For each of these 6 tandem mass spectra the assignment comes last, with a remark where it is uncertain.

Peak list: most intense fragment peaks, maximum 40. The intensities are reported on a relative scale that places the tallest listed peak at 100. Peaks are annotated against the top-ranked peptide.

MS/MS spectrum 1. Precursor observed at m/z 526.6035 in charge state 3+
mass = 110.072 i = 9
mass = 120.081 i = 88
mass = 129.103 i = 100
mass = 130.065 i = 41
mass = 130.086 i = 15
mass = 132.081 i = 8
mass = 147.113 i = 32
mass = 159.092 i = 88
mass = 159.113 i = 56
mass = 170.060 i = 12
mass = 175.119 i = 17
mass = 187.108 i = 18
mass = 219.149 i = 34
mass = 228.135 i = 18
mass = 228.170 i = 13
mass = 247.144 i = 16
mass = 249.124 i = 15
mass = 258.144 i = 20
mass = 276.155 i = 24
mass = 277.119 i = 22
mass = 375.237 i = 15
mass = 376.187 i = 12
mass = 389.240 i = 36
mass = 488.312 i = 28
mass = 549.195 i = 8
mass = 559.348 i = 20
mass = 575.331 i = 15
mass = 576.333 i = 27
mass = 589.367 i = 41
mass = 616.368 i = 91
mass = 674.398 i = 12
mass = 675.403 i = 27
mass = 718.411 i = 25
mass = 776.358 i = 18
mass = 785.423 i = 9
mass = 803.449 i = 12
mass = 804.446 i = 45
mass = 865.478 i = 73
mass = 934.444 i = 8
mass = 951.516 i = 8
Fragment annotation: 120.081 is imm(F), 129.103 is y(1)-H2O, 130.086 is y(1)-NH3, 147.113 is y(1), 159.092 is imm(W), 228.135 is GAV internal, 228.170 is b(2), 258.144 is y(2)-H2O, 276.155 is y(2), 375.237 is b(3), 389.240 is y(3), 488.312 is y(4), 559.348 is y(5), 616.368 is y(6), 776.358 is b(7), 785.423 is y(7)-NH3
Best hit: VKFN[+0.9840]GDNWGAVLEK [likely, 70%]; VKFNGDN[+0.9840]WGAVLEK [unlikely, 25%]

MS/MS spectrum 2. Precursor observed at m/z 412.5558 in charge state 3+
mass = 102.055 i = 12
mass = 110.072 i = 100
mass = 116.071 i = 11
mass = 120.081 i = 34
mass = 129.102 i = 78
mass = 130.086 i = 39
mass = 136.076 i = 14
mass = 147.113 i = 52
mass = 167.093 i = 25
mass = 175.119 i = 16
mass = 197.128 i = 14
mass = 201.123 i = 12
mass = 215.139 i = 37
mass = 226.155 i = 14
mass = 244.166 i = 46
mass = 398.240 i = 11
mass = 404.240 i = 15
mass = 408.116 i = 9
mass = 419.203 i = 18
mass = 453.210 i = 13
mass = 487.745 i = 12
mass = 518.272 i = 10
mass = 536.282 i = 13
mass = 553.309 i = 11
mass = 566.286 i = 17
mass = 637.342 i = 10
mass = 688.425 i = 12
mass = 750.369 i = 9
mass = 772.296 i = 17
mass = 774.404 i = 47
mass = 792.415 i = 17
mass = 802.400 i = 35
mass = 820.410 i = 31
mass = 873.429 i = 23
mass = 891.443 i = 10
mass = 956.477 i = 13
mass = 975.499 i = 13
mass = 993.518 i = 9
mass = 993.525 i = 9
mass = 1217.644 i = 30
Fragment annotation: 102.055 is a(1), 110.072 is imm(H), 120.081 is imm(F), 129.102 is y(1)-H2O, 130.086 is y(1)-NH3, 147.113 is y(1), 215.139 is a(2), 226.155 is y(2)-H2O, 244.166 is y(2), 398.240 is y(4)-H2O, 419.203 is b(3)-H2O, 487.745 is b(8)-H2O²⁺, 518.272 is b(4)-H2O, 536.282 is b(4), 553.309 is y(5), 792.415 is a(6), 802.400 is b(6)-H2O, 820.410 is b(6), 873.429 is b(7)-H2O, 891.443 is b(7), 993.525 is y(8)
Best hit: EIH[+57.0215]VFHATPK [likely, 70%]; none of these [unlikely, 30%]

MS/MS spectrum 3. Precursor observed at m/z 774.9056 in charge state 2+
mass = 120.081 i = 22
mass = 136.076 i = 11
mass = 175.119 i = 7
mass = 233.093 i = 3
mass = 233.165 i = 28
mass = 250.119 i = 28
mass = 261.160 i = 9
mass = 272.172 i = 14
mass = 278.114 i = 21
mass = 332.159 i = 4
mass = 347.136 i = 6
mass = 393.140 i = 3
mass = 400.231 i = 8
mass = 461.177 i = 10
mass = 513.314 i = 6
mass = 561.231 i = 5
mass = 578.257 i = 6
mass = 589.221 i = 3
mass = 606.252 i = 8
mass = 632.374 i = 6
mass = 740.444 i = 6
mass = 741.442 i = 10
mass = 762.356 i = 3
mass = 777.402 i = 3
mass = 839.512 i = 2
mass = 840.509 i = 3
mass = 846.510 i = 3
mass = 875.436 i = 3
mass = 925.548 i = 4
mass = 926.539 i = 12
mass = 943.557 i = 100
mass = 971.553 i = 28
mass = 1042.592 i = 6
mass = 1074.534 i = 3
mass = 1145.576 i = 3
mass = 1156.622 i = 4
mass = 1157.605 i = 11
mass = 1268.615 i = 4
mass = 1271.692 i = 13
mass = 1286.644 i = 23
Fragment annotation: no assignments
Best hit: unknown

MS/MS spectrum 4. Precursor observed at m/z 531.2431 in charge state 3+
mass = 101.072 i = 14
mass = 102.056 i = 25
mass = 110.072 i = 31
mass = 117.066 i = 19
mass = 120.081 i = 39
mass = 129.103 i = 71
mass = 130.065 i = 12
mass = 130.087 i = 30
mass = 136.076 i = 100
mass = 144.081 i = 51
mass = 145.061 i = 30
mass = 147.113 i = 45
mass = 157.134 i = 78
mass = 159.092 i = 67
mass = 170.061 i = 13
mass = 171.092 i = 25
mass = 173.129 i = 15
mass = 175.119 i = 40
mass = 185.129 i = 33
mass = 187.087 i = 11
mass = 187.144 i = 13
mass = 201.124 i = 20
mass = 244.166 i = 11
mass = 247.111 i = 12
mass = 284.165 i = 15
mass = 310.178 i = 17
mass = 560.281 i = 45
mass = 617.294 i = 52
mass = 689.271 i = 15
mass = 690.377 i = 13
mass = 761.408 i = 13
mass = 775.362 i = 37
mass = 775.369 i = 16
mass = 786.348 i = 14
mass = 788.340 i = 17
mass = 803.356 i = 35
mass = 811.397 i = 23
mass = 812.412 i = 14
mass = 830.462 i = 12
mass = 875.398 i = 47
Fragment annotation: 102.056 is imm(E), 117.066 is a(2), 129.103 is y(1)-H2O, 130.087 is y(1)-NH3, 136.076 is imm(Y), 145.061 is b(2), 147.113 is y(1), 159.092 is imm(W), 310.178 is y(2), 560.281 is y(4), 617.294 is y(5), 689.271 is b(7), 786.348 is y(6)-NH3, 788.340 is b(8), 803.356 is y(6)
Best hit: SGEGDKDVWGSYYK as its M+1 isotope [confident, 99%]

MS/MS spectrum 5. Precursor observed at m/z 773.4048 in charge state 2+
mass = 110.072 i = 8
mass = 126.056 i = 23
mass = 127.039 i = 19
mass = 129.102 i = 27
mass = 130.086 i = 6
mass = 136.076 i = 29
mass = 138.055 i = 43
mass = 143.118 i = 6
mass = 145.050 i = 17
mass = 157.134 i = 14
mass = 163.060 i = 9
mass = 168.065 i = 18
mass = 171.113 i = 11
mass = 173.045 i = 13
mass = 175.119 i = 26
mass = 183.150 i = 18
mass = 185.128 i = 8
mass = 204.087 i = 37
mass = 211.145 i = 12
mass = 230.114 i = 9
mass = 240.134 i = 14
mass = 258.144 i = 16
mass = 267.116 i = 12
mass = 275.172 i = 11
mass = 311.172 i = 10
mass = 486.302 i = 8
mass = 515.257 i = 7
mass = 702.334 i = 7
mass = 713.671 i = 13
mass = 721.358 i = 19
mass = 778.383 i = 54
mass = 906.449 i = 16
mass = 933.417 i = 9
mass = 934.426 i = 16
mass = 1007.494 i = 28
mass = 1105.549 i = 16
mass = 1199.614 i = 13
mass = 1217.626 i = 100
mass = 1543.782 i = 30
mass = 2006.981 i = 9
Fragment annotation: 143.118 is a(2), 171.113 is b(2), 175.119 is y(1), 183.150 is PL-CO internal, 211.145 is PL internal, 230.114 is TQ internal, 240.134 is b(3)-H2O, 258.144 is b(3), 311.172 is b(4)-H2O, 721.358 is y(6), 778.383 is y(7), 906.449 is y(8), 1007.494 is y(9), 1199.614 is y(11)-H2O, 1217.626 is y(11)
Best hit: IGSAPLTQGPSSFQR [confident, 99%]

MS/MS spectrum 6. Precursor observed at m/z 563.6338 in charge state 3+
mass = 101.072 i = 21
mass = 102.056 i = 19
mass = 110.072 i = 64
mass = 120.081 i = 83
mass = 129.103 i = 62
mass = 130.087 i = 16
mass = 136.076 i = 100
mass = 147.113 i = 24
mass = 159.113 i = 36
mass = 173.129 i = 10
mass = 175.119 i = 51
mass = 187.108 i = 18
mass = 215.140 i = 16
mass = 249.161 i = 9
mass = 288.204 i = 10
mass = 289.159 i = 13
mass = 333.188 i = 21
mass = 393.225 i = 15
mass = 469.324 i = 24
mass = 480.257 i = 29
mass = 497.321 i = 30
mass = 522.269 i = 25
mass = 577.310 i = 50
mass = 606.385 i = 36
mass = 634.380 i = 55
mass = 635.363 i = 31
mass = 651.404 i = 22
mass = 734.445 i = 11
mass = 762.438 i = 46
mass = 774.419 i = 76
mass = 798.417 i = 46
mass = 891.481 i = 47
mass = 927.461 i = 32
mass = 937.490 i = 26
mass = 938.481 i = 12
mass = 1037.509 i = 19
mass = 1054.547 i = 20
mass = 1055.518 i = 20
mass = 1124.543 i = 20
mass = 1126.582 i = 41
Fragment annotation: 101.072 is imm(Q), 102.056 is imm(E), 110.072 is imm(H), 120.081 is imm(F), 136.076 is imm(Y), 175.119 is y(1), 249.161 is b(4)²⁺, 393.225 is y(3), 469.324 is a(4), 497.321 is b(4), 522.269 is y(4), 606.385 is a(5), 634.380 is b(5), 734.445 is a(6), 762.438 is b(6), 798.417 is y(6), 891.481 is b(7), 927.461 is y(7), 1037.509 is b(8)-NH3, 1054.547 is b(8), 1055.518 is y(8)
Best hit: RLQVHQEYLEAFR [confident, 99%]

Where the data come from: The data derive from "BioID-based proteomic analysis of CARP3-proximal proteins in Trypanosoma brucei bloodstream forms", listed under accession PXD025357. This sample is of Trypanosoma brucei origin. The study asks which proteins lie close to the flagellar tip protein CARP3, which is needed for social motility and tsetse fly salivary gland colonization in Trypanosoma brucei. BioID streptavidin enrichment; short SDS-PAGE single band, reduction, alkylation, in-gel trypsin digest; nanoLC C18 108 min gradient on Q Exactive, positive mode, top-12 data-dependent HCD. Proteolysis: trypsin. The instrument in this experiment was Q Exactive. These are deconvoluted peaks, so an ion of higher charge, the precursor included, can appear at its 1+ m/z.